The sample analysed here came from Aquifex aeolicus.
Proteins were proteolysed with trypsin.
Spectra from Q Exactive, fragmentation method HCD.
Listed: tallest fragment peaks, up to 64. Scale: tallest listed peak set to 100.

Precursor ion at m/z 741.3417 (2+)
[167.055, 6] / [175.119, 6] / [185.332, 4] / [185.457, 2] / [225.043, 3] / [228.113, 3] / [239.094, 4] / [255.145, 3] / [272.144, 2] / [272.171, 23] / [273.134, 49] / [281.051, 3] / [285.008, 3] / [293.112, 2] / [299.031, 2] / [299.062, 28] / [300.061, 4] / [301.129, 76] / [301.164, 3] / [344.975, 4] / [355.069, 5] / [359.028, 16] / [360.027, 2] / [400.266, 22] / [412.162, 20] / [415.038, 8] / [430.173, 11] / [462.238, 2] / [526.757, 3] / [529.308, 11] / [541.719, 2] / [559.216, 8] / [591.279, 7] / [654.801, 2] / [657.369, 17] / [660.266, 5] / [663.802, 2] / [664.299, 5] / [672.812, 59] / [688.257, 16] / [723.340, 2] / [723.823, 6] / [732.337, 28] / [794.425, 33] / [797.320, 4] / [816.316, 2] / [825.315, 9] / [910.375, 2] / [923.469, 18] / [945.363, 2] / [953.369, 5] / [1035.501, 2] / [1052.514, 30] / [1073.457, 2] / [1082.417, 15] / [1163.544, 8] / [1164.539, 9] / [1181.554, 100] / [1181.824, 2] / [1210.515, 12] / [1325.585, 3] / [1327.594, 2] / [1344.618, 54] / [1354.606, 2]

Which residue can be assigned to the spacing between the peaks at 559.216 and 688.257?
It works out to 129.041, which fits glutamate (E) (residue mass 129.043).

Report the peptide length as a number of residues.
11 amino acid residues.

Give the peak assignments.
y1 +R 175.12, y2 +P 272.17, y3 +K 400.27, y4 +E 529.31, y5 +Q 657.37, y6 +H 794.43, y7 +E 923.47, y7++ 462.24, y8 +E 1052.51, y8++ 526.76, y9 +E 1181.55, y9++ 591.28, y10 +Y 1344.62, y10++ 672.81, b2 +HY 301.13, b3 +E 430.17, b4 +E 559.22, b5 +E 688.26, b6 +H 825.32, b7 +Q 953.37, b8 +E 1082.42, b9 +K 1210.52, y2-NH3 255.15, y9-H2O 1163.54, y10-NH3 1327.59, y10-H2O++ 663.80, y10-NH3++ 664.30, b3-H2O 412.16, a2 273.13, a5 660.27, a6 797.32, p-H2O++ 732.34, internal YE 293.11, y9-H2O isotope 1164.54

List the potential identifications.
HYEEEHQEKPR
Confidence in the match: very strong

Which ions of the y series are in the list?
y1, y2, y3, y4, y5, y6, y7, y8, y9 and y10.

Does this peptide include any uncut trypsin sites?
Missed sites: 0.